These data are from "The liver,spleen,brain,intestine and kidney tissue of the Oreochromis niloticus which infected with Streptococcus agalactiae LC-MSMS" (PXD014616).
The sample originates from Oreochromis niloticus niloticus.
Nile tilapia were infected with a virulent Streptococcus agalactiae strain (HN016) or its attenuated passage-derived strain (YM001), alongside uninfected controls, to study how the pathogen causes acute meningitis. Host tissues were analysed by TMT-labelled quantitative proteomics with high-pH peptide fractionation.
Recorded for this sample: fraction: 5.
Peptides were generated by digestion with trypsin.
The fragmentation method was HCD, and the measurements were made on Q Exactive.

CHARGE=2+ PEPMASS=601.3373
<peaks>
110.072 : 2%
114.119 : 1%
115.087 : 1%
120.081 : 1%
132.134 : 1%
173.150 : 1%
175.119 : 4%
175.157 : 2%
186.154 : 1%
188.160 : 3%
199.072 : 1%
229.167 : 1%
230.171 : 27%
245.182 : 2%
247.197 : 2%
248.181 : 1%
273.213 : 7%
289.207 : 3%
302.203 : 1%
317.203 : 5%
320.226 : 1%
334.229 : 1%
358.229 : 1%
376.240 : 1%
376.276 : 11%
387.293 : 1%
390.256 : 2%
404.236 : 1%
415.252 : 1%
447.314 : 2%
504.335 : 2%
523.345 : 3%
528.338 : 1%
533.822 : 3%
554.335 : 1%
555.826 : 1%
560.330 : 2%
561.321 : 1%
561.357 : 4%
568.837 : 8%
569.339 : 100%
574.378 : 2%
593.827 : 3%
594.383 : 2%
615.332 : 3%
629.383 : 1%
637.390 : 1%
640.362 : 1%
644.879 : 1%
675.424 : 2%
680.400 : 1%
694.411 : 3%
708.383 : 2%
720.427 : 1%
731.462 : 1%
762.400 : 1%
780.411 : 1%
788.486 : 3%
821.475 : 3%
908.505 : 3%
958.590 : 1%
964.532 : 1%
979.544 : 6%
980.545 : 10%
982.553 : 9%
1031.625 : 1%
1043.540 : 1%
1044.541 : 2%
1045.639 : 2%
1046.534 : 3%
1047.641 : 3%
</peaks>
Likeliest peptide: [+229.1629]-SSGM[+15.9949]AFK[+229.1629] - 90%
Mods: a TMT 6/10/11-plex tag on the N-terminus, oxidation on M4 and a TMT 6/10/11-plex tag on K7; Share of listed intensity explained: 55%; Species: Oreochromis niloticus; Measured neutral mass: 1200.660 Da; Stretches of unproven order: G3-M4
Peaks accounted for:
120.081 F immonium
230.171 whole tag
289.207 a1
317.203 b1
376.240 a2
376.276 y1
404.236 b2
523.345 y2
569.339 precursor-CH4SO^2
594.383 y3
615.332 b5-CH4SO
762.400 b6-CH4SO
821.475 y6-CH4SO